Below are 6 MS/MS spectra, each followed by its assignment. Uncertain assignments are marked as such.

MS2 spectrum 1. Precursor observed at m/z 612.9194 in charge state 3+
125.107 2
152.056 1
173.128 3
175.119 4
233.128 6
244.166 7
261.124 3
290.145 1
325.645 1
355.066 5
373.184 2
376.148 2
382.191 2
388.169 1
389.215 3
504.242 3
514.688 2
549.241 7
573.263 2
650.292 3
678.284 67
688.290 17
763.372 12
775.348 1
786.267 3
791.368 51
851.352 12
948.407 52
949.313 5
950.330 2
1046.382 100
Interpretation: GRYGDEIPYDS(+79.97)DVDR
Confidence in the match: 99%
Modified residues: phosphorylation on S11 | Intensity explained: 91% | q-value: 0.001 | Source protein: Tight junction protein ZO-1-like (A0A913X555)
Identified fragments:
1046.382	y8
678.284	b6
948.407	y8-H3PO4
791.368	b7
688.290	y6-H3PO4
763.372	a7
851.352	y7-H3PO4
549.241	b5
233.128	int PY-CO
175.119	y1
650.292	a6
786.267	y6
261.124	int PY
504.242	y4
389.215	y3
376.148	int PYD
514.688	y8-H2O^2+
573.263	y5-H3PO4
290.145	y2

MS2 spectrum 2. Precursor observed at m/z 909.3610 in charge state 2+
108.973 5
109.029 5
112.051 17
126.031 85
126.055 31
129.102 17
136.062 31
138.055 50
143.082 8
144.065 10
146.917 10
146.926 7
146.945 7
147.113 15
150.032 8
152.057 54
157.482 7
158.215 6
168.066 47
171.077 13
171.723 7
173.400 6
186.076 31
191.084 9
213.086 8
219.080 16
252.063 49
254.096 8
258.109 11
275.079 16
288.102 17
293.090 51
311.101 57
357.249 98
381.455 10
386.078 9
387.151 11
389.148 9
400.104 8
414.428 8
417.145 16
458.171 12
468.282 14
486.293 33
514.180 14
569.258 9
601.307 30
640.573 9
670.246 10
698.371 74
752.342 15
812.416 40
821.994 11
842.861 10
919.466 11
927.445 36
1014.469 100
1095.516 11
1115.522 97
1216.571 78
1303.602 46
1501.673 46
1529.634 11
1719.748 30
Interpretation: SMS(+79.97)ESTTSDNPDEPLK
Confidence in the match: 98%
Modified residues: phosphorylation on S3 | Intensity explained: 47% | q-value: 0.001 | Source protein: Rapamycin-insensitive companion of mTOR-like (A0A913YUN4)
Identified fragments:
1014.469	y9
357.249	y3
1115.522	y10
1216.571	y11
698.371	y6
1501.673	y14-H3PO4
1303.602	y12
812.416	y7
927.445	y8
486.293	y4
288.102	b3-H3PO4
129.102	y1-H2O
219.080	b2
417.145	b4-H3PO4
147.113	y1
468.282	y4-H2O
191.084	a2
386.078	b3
213.086	int PD

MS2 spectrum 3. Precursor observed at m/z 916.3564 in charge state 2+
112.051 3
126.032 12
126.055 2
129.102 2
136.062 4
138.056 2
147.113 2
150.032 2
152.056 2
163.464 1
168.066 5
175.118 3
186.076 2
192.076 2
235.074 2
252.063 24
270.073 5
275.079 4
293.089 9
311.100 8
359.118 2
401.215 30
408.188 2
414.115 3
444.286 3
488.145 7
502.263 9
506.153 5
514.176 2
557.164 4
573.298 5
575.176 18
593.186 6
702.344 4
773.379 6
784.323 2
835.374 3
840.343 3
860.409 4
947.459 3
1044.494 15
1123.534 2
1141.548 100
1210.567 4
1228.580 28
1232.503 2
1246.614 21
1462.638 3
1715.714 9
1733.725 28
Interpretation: S(+79.97)SDSM(+15.99)SPPSSAEATPER
Confidence in the match: 45%
Other possibilities: SS(+79.97)DSM(+15.99)SPPSSAEATPER (35%); SSDS(+79.97)M(+15.99)SPPSSAEATPER (15%)
Positional isomers that this scan does not fully resolve.
Identified fragments (top candidate):
1141.548	y11
401.215	y3
1228.580	y12
1044.494	y10
502.263	y4
773.379	y7
593.186	b6-H3PO4
506.153	b5-H3PO4
573.298	y5
860.409	y8
1210.567	y12-H2O
702.344	y6
1462.638	y14
175.118	y1
1123.534	y11-H2O
359.118	b4-H3PO4
235.074	int SM(+15.99)

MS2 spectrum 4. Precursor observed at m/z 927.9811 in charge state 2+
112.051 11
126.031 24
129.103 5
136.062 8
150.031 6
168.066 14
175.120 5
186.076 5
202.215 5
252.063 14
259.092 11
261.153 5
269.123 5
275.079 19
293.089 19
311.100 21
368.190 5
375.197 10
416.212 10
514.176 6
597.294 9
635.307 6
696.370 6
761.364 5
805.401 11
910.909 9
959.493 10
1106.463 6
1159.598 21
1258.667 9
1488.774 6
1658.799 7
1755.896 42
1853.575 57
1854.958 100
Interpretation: VPGNSAAVSLLQDEVNNK
Confidence in the match: 90%
Modified residues: none | Intensity explained: 46% | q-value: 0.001 | Source protein: Rho GTPase-activating protein 21 (A0A913YBX2)
Identified fragments:
1854.958	parent
1755.896	y17
1159.598	y10
375.197	y3
959.493	y8
597.294	b7
1258.667	y11
1658.799	y16
696.370	b8
269.123	int PGN
129.103	y1-H2O
261.153	y2
368.190	b4

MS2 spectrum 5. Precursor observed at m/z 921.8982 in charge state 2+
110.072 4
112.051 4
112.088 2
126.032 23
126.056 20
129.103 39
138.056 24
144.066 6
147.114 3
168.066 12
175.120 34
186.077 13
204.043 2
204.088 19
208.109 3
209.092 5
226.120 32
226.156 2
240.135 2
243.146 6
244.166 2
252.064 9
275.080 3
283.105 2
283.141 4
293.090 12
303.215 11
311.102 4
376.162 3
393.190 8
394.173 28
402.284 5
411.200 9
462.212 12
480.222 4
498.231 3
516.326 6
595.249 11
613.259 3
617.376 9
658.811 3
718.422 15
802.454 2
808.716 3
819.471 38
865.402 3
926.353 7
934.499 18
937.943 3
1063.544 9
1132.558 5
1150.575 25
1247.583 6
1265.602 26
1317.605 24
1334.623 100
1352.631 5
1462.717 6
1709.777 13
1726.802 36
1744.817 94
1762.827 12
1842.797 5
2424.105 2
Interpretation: (-17.03)-QGNKS(+79.97)DSEDTTTNVKR
Confidence in the match: 65%
Other possibilities: (-17.03)-QGNKSDS(+79.97)EDTTTNVKR (35%)
Positional isomers that this scan does not fully resolve.
Source protein: PDZ domain-containing protein (A0A913YDQ7)
Identified fragments (top candidate):
1334.623	y12-H3PO4
819.471	y7
175.120	y1
394.173	b4-NH3
1265.602	y11
1150.575	y10
934.499	y8
718.422	y6
303.215	y2
595.249	b6-H3PO4
617.376	y5
1063.544	y9
411.200	b4
393.190	b4-H2O
926.353	b9-H3PO4
1462.717	y13-H3PO4
1247.583	y11-H2O
516.326	y4
243.146	int NK
402.284	y3
1842.797	parent
1132.558	y10-H2O
480.222	b5-H3PO4
283.105	b3
112.088	Imm-R-NH3

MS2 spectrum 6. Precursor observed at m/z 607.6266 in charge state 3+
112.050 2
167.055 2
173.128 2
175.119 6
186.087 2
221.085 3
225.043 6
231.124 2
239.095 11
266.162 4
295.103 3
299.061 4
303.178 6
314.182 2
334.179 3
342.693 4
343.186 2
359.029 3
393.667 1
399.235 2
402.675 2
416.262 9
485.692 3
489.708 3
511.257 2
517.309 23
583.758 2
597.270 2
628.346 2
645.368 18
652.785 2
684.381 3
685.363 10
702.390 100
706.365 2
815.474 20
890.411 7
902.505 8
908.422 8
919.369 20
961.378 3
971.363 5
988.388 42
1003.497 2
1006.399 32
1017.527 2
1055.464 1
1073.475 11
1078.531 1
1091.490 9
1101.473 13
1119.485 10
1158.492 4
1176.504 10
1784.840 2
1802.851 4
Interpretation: KHS(+79.97)LGSNDSLGQTLQR
Confidence in the match: 60%
Other possibilities: KHSLGS(+79.97)NDSLGQTLQR (40%)
Positional isomers that this scan does not fully resolve.
Source protein: SH3 and multiple ankyrin repeat domains protein 2-like (A0A913XE25)
Identified fragments (top candidate):
702.390	y6
988.388	b9-H2O
1006.399	b9
517.309	y4
919.369	b8
815.474	y7
645.368	y5
1101.473	b10-H2O
1176.504	b11
685.363	y6-NH3
1119.485	b10
1091.490	a10
416.262	y3
908.422	b9-H3PO4
902.505	y8
175.119	y1
303.178	y2
1158.492	b11-H2O
266.162	b2
342.693	y6-H2O^2+
684.381	y6-H2O
343.186	y6-NH3^2+
186.087	int GQ
314.182	y5-H2O^2+
652.785	b12^2+
399.235	y3-NH3
628.346	y5-NH3
402.675	b7^2+
1017.527	y9
511.257	b10-H3PO4^2+
706.365	b7-H3PO4
1078.531	b11-H3PO4
393.667	b7-H2O^2+

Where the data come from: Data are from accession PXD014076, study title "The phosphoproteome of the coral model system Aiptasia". The sample was prepared from Exaiptasia diaphana. Conditions of this sample: material: whole anemones; extract: TiO2 phosphopeptide enrichment after high pH fractionation. Digestion of the proteins employed trypsin. The software merged each recognised isotope cluster into one peak at charge 1.